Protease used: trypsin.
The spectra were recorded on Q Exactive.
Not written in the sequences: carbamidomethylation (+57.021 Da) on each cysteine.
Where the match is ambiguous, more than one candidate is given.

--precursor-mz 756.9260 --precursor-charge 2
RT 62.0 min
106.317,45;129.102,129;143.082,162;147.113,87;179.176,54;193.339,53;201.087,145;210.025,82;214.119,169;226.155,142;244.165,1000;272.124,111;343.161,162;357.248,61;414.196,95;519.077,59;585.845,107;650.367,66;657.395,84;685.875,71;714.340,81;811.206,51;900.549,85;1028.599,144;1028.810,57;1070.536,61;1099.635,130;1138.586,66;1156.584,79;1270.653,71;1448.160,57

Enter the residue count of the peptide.
The peptide has 15 residues.

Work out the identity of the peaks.
ion	m/z
y1-H2O	129.102
b2	143.082
y1	147.113
int. AE	201.087
b3	214.119
y2-H2O	226.155
y2	244.165
int. AAE	272.124
b4	343.161
y3	357.248
b5	414.196
y11^2	585.845
y12^2	650.367
y13^2	685.875
b8	714.340
y8	900.549
y9	1028.599
y10	1099.635
b12-H2O	1138.586
b12	1156.584

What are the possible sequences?
AAAEAAQTKVQSIPK
Probability correct: 99%

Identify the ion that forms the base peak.
m/z: 244.165 | Ion: y2 | Description: the last 2 residues (PK), charge 1+